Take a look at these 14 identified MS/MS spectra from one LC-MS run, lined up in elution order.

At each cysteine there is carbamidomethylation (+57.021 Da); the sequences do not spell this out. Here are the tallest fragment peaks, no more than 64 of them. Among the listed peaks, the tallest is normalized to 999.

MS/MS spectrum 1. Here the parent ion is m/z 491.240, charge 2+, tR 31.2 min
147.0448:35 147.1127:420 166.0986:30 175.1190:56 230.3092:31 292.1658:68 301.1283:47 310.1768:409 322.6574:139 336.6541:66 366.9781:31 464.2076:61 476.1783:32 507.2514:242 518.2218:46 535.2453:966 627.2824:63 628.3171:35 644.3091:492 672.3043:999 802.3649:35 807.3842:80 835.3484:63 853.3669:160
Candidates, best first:
1. RCFAHYK [0.90]
PTMs: only the fixed ones
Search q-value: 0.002
Precursor neutral mass: 980.465 Da
Stretches of unproven order: R1-F3
Fragment assignments: 147.1127 y1+ | 310.1768 y2+ | 464.2076 b3+ | 535.2453 b4+ | 672.3043 b5+ | 336.6541 b5++ | 292.1658 y2-H2O+ | 518.2218 b4-NH3+ | 507.2514 a4+ | 644.3091 a5+ | 301.1283 internal HY

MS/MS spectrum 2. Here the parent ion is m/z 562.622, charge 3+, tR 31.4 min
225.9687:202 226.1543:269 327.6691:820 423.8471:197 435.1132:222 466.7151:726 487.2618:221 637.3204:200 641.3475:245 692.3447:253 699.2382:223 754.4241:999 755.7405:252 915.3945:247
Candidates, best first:
1. RRPEDYDIHNSRK [0.90]
PTMs: none
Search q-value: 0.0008
Precursor neutral mass: 1684.844 Da
Stretches of unproven order: R1-D5, Y6-D7, H9-K13
Fragment assignments: 641.3475 y5+ | 754.4241 y6+ | 327.6691 b5++ | 466.7151 b7++ | 487.2618 y4-NH3+ | 915.3945 b7-NH3+

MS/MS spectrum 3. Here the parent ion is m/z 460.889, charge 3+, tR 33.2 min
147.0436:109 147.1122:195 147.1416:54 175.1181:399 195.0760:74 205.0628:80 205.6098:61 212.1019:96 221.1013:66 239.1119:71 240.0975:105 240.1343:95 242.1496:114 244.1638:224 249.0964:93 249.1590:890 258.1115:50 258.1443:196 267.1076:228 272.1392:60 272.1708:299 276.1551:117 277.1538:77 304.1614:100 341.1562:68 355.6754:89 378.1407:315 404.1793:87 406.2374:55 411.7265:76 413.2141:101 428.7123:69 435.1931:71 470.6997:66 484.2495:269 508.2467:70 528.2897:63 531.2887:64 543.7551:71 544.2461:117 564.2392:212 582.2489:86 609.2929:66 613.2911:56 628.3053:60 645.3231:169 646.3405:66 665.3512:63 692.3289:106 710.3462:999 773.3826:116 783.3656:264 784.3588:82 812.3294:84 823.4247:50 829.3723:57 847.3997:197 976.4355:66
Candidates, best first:
1. YLQEHPEAHEK [0.99]
PTMs: none
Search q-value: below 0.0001
Precursor neutral mass: 1379.645 Da
Stretches of unproven order: none
Fragment assignments: 147.1122 y1+ | 276.1551 y2+ | 413.2141 y3+ | 484.2495 y4+ | 613.2911 y5+ | 710.3462 y6+ | 355.6754 y6++ | 847.3997 y7+ | 976.4355 y8+ | 609.2929 y10++ | 277.1538 b2+ | 258.1443 y2-H2O+ | 692.3289 y6-H2O+ | 543.7551 y9-H2O++ | 544.2461 b9-H2O++ | 249.1590 a2+ | 239.1119 internal EH-CO | 242.1496 internal LQ | 249.0964 internal EH-H2O | 267.1076 internal EH | 508.2467 internal LQEH | 564.2392 internal PEAHE

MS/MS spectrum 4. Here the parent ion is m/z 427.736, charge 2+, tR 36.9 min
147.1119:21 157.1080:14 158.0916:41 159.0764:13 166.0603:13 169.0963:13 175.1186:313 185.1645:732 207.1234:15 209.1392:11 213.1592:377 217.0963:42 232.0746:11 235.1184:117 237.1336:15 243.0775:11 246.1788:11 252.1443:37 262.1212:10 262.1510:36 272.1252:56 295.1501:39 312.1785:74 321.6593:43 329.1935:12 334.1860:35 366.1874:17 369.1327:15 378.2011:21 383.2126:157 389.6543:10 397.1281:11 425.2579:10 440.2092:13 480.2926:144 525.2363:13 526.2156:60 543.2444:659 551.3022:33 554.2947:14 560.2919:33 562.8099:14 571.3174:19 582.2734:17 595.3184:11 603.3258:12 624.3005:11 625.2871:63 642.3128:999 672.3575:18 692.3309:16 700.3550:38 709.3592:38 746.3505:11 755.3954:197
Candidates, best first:
1. VLVCAHR [0.99]
PTMs: only the fixed ones
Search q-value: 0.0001
Precursor neutral mass: 853.457 Da
Stretches of unproven order: none
Fragment assignments: 175.1186 y1+ | 312.1785 y2+ | 383.2126 y3+ | 543.2444 y4+ | 272.1252 y4++ | 642.3128 y5+ | 321.6593 y5++ | 755.3954 y6+ | 378.2011 y6++ | 213.1592 b2+ | 157.1080 y1-H2O+ | 158.0916 y1-NH3+ | 295.1501 y2-NH3+ | 366.1874 y3-NH3+ | 525.2363 y4-H2O+ | 526.2156 y4-NH3+ | 625.2871 y5-NH3+ | 185.1645 a2+ | 232.0746 internal CA | 369.1327 internal CAH

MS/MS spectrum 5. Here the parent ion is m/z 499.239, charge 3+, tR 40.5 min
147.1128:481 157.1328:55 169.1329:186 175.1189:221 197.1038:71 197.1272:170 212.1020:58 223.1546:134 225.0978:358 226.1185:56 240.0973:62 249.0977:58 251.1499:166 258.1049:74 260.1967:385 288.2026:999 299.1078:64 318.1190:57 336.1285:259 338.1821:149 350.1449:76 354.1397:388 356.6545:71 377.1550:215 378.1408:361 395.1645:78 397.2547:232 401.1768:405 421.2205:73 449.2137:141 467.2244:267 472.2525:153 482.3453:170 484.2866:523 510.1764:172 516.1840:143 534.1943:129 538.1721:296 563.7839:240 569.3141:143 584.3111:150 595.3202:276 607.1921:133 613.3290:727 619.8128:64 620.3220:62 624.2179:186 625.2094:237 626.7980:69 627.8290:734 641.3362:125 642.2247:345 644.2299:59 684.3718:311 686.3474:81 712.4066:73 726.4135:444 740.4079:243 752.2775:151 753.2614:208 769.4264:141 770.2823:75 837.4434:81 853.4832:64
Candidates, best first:
1. QEHCSQLESHLK [0.99]
PTMs: only the fixed ones
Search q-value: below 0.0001
Precursor neutral mass: 1494.695 Da
Stretches of unproven order: Q1-E2, C4-S5
Fragment assignments: 147.1128 y1+ | 260.1967 y2+ | 397.2547 y3+ | 484.2866 y4+ | 613.3290 y5+ | 726.4135 y6+ | 258.1049 b2+ | 395.1645 b3+ | 642.2247 b5+ | 770.2823 b6+ | 595.3202 y5-H2O+ | 837.4434 y7-NH3+ | 240.0973 b2-H2O+ | 377.1550 b3-H2O+ | 378.1408 b3-NH3+ | 538.1721 b4-NH3+ | 624.2179 b5-H2O+ | 625.2094 b5-NH3+ | 752.2775 b6-H2O+ | 753.2614 b6-NH3+ | 197.1038 internal SH-CO | 223.1546 internal HL-CO | 225.0978 internal SH | 251.1499 internal HL | 336.1285 internal ESH-H2O | 338.1821 internal SHL | 354.1397 internal ESH | 467.2244 internal LESH

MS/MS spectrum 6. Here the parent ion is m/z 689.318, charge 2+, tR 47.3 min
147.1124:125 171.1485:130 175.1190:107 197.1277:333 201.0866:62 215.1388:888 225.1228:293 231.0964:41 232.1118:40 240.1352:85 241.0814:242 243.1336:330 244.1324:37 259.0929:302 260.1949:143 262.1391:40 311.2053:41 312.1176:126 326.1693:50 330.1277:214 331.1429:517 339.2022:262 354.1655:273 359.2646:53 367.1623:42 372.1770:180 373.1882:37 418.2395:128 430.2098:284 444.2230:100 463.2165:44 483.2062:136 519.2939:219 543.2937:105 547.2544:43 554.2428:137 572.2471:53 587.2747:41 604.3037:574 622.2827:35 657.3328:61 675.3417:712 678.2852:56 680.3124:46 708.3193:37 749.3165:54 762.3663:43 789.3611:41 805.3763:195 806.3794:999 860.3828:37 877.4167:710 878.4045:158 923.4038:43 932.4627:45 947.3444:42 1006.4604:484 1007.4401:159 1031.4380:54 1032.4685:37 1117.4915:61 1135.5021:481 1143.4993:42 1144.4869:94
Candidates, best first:
1. ELEEAMAGERDK [0.99]
PTMs: none
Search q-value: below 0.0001
Precursor neutral mass: 1376.621 Da
Stretches of unproven order: E1-L2, G8-E9
Fragment assignments: 147.1124 y1+ | 262.1391 y2+ | 418.2395 y3+ | 604.3037 y5+ | 675.3417 y6+ | 806.3794 y7+ | 877.4167 y8+ | 1006.4604 y9+ | 1135.5021 y10+ | 243.1336 b2+ | 372.1770 b3+ | 587.2747 y5-NH3+ | 657.3328 y6-H2O+ | 789.3611 y7-NH3+ | 860.3828 y8-NH3+ | 430.2098 y8-H2O++ | 1117.4915 y10-H2O+ | 225.1228 b2-H2O+ | 354.1655 b3-H2O+ | 483.2062 b4-H2O+ | 554.2428 b5-H2O+ | 215.1388 a2+ | 680.3124 parent-H2O++ | 201.0866 internal EA | 231.0964 internal EE-CO | 241.0814 internal EE-H2O | 259.0929 internal EE | 312.1176 internal EEA-H2O | 330.1277 internal EEA | 331.1429 internal AMAG

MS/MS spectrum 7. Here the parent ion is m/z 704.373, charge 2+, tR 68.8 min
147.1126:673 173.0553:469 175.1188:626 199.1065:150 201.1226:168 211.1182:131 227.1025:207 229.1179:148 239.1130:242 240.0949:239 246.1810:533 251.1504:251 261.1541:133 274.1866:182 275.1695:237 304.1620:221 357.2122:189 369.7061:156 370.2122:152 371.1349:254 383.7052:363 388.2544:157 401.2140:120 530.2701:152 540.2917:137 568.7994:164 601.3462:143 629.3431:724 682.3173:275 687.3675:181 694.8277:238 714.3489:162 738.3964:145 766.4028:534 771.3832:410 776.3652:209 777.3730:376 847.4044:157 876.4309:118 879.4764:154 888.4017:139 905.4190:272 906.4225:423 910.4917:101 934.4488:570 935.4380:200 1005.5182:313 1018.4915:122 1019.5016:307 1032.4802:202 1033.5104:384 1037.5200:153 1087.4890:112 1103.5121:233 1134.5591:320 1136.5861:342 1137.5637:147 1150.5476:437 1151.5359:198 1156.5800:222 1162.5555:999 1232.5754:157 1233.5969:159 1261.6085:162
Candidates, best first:
1. RTPVMEGYVEVK [0.90]
PTMs: none
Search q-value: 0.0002
Precursor neutral mass: 1406.731 Da
Stretches of unproven order: R1-E6
Fragment assignments: 147.1126 y1+ | 246.1810 y2+ | 714.3489 b6+ | 771.3832 b7+ | 934.4488 b8+ | 1033.5104 b9+ | 1162.5555 b10+ | 1261.6085 b11+ | 357.2122 y3-H2O+ | 1005.5182 a9+ | 1134.5591 a10+

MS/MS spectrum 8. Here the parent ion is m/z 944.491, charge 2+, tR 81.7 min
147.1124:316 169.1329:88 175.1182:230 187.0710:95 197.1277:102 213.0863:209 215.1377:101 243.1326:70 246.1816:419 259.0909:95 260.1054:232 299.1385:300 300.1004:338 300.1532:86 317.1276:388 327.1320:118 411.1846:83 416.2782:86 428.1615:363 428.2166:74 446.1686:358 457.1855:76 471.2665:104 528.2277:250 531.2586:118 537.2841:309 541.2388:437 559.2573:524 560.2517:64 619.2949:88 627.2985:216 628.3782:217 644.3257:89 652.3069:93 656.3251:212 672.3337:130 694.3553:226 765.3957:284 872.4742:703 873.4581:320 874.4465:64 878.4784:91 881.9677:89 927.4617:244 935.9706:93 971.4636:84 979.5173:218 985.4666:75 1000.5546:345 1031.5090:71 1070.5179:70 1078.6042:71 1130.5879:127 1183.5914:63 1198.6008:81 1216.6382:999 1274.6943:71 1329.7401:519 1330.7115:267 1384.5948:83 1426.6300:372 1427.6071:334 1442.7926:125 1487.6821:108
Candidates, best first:
1. EGMQLISEKPETEAVVK [0.99]
PTMs: none
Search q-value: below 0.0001
Precursor neutral mass: 1886.967 Da
Stretches of unproven order: E1-G2, M3-Q4, S7-E8, P10-V15
Fragment assignments: 147.1124 y1+ | 246.1816 y2+ | 872.4742 y8+ | 1000.5546 y9+ | 1216.6382 y11+ | 1329.7401 y12+ | 1442.7926 y13+ | 187.0710 b2+ | 446.1686 b4+ | 559.2573 b5+ | 672.3337 b6+ | 628.3782 y6-H2O+ | 300.1004 b3-H2O+ | 428.1615 b4-H2O+ | 541.2388 b5-H2O+ | 531.2586 a5+ | 935.9706 parent-NH3++ | 260.1054 internal MQ | 300.1532 internal EAV | 317.1276 internal GMQ | 528.2277 internal PETEA | 627.2985 internal PETEAV

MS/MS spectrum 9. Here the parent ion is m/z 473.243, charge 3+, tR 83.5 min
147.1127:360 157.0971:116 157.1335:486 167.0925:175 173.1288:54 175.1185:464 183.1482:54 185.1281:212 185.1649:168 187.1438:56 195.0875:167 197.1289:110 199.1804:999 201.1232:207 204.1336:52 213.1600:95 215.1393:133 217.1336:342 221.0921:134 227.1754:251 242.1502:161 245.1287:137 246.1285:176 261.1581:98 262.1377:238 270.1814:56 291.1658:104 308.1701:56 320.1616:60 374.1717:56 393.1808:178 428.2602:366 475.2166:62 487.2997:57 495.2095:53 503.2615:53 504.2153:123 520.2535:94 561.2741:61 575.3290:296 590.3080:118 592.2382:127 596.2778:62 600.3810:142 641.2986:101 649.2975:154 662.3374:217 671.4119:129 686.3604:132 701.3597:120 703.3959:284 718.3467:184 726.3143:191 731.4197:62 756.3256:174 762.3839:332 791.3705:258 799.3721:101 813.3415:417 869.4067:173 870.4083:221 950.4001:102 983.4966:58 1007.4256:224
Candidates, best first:
1. IIALGHSGFEMDK [0.99]
PTMs: none
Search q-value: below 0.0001
Precursor neutral mass: 1416.707 Da
Stretches of unproven order: G8-E10
Fragment assignments: 147.1127 y1+ | 262.1377 y2+ | 393.1808 y3+ | 726.3143 y6+ | 813.3415 y7+ | 950.4001 y8+ | 1007.4256 y9+ | 504.2153 y9++ | 374.1717 y10+++ | 596.2778 y11++ | 227.1754 b2+ | 495.2095 y9-H2O++ | 731.4197 b8-H2O+ | 199.1804 a2+ | 242.1502 internal ALG | 308.1701 internal LGH

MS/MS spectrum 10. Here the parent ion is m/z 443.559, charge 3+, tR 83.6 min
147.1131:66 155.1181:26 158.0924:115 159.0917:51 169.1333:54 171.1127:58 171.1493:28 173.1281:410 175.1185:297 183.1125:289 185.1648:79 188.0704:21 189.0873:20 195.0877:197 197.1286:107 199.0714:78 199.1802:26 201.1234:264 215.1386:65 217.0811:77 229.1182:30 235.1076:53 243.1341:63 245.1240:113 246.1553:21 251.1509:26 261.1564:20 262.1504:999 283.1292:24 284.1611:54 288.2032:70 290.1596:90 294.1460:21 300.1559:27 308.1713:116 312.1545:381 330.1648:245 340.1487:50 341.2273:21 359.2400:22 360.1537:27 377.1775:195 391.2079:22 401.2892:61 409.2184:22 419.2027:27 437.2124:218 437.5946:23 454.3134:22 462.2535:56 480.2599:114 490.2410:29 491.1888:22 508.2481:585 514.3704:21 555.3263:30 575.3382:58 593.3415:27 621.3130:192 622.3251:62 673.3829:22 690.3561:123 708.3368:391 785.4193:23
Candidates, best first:
1. HGLEAISIMDSR [0.99]
PTMs: none
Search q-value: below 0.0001
Precursor neutral mass: 1327.655 Da
Stretches of unproven order: H1-G2, S7-M9
Fragment assignments: 175.1185 y1+ | 262.1504 y2+ | 377.1775 y3+ | 708.3368 y6+ | 195.0877 b2+ | 308.1713 b3+ | 437.2124 b4+ | 508.2481 b5+ | 158.0924 y1-NH3+ | 245.1240 y2-NH3+ | 360.1537 y3-NH3+ | 491.1888 y4-NH3+ | 290.1596 b3-H2O+ | 419.2027 b4-H2O+ | 490.2410 b5-H2O+ | 690.3561 b7-H2O+ | 409.2184 a4+ | 171.1127 internal GL | 173.1281 internal IS-CO | 183.1125 internal IS-H2O | 201.1234 internal IS | 215.1386 internal LE-CO | 243.1341 internal LE | 300.1559 internal GLE

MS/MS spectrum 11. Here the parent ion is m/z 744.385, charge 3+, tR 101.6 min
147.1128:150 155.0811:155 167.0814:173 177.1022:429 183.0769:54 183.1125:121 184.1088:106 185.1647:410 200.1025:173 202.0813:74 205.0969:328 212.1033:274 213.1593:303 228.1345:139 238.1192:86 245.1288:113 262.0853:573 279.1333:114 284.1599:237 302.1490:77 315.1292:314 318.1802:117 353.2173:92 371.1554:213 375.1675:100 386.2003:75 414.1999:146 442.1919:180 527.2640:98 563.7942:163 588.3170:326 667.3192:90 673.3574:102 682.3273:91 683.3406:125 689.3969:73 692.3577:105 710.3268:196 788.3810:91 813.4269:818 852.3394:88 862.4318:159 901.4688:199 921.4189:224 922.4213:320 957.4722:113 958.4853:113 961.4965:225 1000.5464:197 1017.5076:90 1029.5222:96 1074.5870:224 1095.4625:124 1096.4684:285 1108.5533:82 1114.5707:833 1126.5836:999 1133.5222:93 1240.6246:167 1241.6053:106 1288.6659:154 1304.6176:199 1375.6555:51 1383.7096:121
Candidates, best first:
1. GFLNSSELSGLPAGPDREGSLK [0.90]
PTMs: none
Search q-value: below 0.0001
Precursor neutral mass: 2230.133 Da
Stretches of unproven order: G1-F2, N4-S6, E7-L8, S9-L11, P15-D16, R17-L21
Fragment assignments: 147.1128 y1+ | 689.3969 y6+ | 901.4688 y8+ | 958.4853 y9+ | 1029.5222 y10+ | 1126.5836 y11+ | 563.7942 y11++ | 1383.7096 y14+ | 692.3577 y14++ | 813.4269 y16++ | 957.4722 y19++ | 205.0969 b2+ | 318.1802 b3+ | 1108.5533 y11-H2O+ | 177.1022 a2+

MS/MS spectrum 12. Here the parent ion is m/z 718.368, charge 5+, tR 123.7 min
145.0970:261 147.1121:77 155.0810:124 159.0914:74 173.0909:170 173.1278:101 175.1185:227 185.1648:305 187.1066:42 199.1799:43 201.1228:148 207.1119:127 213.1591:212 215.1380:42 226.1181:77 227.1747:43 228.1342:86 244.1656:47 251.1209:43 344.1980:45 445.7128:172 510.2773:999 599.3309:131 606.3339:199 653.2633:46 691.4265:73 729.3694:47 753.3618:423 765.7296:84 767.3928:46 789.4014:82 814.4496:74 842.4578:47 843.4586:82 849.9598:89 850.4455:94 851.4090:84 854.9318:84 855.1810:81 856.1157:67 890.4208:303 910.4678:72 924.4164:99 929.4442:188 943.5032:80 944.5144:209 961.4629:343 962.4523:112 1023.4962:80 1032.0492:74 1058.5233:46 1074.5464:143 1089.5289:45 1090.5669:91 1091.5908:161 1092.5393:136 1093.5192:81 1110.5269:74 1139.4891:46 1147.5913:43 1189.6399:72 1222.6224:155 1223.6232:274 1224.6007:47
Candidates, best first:
1. ATANNDHTVVSLACAGGHLAVVELLLAHGADPTHR [0.90]
PTMs: only the fixed ones
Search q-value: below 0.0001
Precursor neutral mass: 3586.804 Da
Stretches of unproven order: A1-T2, A3-V9, C14-A15, G16-L19, V21-L25, G29-D31, P32-H34
Fragment assignments: 175.1185 y1+ | 510.2773 y4+ | 753.3618 y7+ | 890.4208 y8+ | 445.7128 y8++ | 961.4629 y9+ | 1074.5464 y10+ | 814.4496 y15++ | 849.9598 y16++ | 1032.0492 y20++ | 1147.5913 y22++ | 173.0909 b2+ | 924.4164 b9+ | 1023.4962 b10+ | 1110.5269 b11+ | 1223.6232 b12+ | 155.0810 b2-H2O+ | 226.1181 b3-H2O+ | 145.0970 a2+ | 173.1278 internal TV-CO | 187.1066 internal VS | 199.1799 internal LL-CO | 201.1228 internal TV | 227.1747 internal LL

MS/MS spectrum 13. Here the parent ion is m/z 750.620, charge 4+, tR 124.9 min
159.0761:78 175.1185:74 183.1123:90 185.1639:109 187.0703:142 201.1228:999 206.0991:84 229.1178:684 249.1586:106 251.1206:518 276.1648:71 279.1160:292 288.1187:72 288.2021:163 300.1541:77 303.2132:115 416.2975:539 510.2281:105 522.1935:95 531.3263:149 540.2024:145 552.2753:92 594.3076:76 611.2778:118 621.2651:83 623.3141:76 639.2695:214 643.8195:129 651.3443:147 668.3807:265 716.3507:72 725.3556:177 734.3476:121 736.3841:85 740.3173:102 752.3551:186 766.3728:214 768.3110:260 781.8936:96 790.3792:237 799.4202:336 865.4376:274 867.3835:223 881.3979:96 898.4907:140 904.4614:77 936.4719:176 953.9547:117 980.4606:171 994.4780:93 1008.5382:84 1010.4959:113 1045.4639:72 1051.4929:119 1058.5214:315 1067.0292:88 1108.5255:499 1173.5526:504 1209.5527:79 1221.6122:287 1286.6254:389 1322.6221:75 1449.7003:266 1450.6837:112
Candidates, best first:
1. VEESGEHVILGTGELYLDCVMHDLRK [0.99]
PTMs: only the fixed ones
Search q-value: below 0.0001
Precursor neutral mass: 2998.451 Da
Stretches of unproven order: E3-H7, G11-E14, R25-K26
Fragment assignments: 303.2132 y2+ | 416.2975 y3+ | 531.3263 y4+ | 668.3807 y5+ | 799.4202 y6+ | 898.4907 y7+ | 1058.5214 y8+ | 1173.5526 y9+ | 1286.6254 y10+ | 643.8195 y10++ | 1449.7003 y11+ | 725.3556 y11++ | 781.8936 y12++ | 953.9547 y16++ | 1010.4959 y17++ | 1067.0292 y18++ | 1450.6837 y25++ | 229.1178 b2+ | 768.3110 b7+ | 867.3835 b8+ | 980.4606 b9+ | 1051.4929 b19++ | 651.3443 y5-NH3+ | 716.3507 y11-H2O++ | 201.1228 a2+ | 740.3173 a7+ | 159.0761 internal GT | 187.0703 internal GE | 288.1187 internal TGE | 300.1541 internal GEL

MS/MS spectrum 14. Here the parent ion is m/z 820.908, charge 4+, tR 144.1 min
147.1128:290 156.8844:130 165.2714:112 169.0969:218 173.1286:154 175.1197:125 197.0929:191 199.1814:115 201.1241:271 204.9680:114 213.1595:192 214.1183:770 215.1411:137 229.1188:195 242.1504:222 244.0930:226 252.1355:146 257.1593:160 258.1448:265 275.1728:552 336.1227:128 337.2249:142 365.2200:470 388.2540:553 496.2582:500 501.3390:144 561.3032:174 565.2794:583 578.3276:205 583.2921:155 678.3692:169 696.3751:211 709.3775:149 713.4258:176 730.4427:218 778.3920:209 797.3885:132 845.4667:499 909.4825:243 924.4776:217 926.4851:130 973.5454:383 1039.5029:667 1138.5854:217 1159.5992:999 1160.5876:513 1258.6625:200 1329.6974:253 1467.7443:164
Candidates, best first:
1. VNPPGIMSILDDVCATMHAVGEGADQTLLQK [0.90]
PTMs: only the fixed ones
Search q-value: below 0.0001
Precursor neutral mass: 3279.603 Da
Stretches of unproven order: V1-N2, P3-I6, S8-I9, L10-H18, G21-E22, G23-A24, Q26-T27
Fragment assignments: 147.1128 y1+ | 275.1728 y2+ | 388.2540 y3+ | 501.3390 y4+ | 730.4427 y6+ | 845.4667 y7+ | 973.5454 y9+ | 1159.5992 y11+ | 1258.6625 y12+ | 1329.6974 y13+ | 214.1183 b2+ | 578.3276 b6+ | 709.3775 b7+ | 909.4825 b9+ | 257.1593 y2-H2O+ | 258.1448 y2-NH3+ | 713.4258 y6-NH3+ | 197.0929 b2-NH3+ | 561.3032 b6-NH3+ | 778.3920 b8-H2O+ | 173.1286 internal SI-CO | 201.1241 internal SI | 229.1188 internal LD | 242.1504 internal LQ | 244.0930 internal DQ | 252.1355 internal PPG | 365.2200 internal PPGI | 496.2582 internal PPGIM | 583.2921 internal PPGIMS

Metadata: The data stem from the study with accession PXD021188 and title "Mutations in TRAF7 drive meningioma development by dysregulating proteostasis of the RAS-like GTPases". Taxonomy: Homo sapiens. Enzyme used for proteolysis: trypsin. Instrument: Q Exactive HF.